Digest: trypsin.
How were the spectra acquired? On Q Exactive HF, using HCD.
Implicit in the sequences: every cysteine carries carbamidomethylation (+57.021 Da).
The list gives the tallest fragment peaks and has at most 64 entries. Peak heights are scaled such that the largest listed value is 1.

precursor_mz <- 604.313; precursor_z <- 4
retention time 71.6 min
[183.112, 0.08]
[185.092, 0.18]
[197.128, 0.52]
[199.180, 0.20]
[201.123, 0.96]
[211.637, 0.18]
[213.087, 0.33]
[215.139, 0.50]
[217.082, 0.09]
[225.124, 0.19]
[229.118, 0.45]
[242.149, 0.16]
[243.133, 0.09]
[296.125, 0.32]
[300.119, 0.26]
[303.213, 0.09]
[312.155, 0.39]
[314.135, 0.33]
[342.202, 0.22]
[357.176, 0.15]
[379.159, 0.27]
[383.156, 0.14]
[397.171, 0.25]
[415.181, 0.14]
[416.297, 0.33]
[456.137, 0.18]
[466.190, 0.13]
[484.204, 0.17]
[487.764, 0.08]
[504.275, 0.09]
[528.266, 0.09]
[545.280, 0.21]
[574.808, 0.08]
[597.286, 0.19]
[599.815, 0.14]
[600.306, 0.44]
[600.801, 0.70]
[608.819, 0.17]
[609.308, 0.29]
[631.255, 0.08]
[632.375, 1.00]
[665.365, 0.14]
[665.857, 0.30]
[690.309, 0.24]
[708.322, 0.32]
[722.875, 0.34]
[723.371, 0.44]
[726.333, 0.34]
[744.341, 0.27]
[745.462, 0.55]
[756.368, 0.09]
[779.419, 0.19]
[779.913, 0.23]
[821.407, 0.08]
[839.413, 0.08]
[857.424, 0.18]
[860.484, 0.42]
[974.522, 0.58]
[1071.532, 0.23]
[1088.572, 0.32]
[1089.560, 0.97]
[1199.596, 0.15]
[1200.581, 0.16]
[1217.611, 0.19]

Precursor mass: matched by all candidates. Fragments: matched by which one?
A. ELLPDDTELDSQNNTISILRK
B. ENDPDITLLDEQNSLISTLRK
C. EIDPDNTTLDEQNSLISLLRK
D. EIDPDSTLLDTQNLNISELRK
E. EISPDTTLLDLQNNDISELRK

EISPDTTLLDLQNNDISELRK, candidate E.

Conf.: 0.99
Ion assignments:
183.112  int(IS-H2O)
185.092  int(SP)
201.123  int(IS)
213.087  int(PD)
215.139  a2
217.082  int(DT)
225.124  b2-H2O
229.118  int(LD)
242.149  int(LQ)
243.133  b2
296.125  int(PDT-H2O)
300.119  int(SPD)
303.213  y2
312.155  b3-H2O
314.135  int(PDT)
342.202  int(LLD)
357.176  int(DLQ)
415.181  int(PDTT)
416.297  y3
487.764  y8^2+
528.266  int(PDTTL)
599.815  precursor-H2O^4+
600.306  y10-NH3^2+
608.819  y10^2+
632.375  y5
665.365  y11^2+
722.875  y12^2+
723.371  y12^2+ iso1
726.333  b7-H2O
744.341  b7
745.462  y6
779.419  y13^2+
839.413  b8-H2O
857.424  b8
860.484  y7
974.522  y8
1071.532  y9-NH3
1088.572  y9
1199.596  y10-NH3